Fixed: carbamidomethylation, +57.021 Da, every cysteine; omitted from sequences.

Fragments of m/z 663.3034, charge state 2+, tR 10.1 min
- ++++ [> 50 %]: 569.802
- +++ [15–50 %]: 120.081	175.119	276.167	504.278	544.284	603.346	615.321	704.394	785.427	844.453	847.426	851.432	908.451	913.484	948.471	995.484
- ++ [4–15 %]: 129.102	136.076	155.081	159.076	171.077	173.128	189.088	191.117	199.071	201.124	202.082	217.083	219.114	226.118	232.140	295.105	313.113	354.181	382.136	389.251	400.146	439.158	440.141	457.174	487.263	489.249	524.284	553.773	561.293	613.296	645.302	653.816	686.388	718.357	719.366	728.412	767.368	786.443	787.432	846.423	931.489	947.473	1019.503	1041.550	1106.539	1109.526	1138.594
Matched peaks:
175.12: y1 +R
276.17: y2 +T
389.25: y3 +I
504.28: y4 +D
603.35: y5 +V
704.39: y6 +T
851.43: y7 +M[+15.9949]
908.45: y8 +G
995.48: y9 +S
1109.53: y10 +N
217.08: b2 +ES
686.39: y6-H2O
787.43: y7-CH4SO
844.45: y8-CH4SO
931.49: y9-CH4SO
199.07: b2-H2O
313.11: b3-H2O
400.15: b4-H2O
189.09: a2
Suggested sequence: ESNSGM[+15.9949]TVDITR, probability 0.99
Mods: oxidation on M6; Formula: C51H88N16O23S; Theoretical neutral mass: 1324.5929 Da; Error: -0.5 ppm; Bond coverage: 10 of 11; Observed mass: 1324.592 Da

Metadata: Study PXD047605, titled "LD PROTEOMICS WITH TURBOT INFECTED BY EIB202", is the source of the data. Sample source (organism): Scophthalmus maximus. Protein cleavage by trypsin. Fragmentation was carried out by HCD, with Q Exactive HF as the instrument.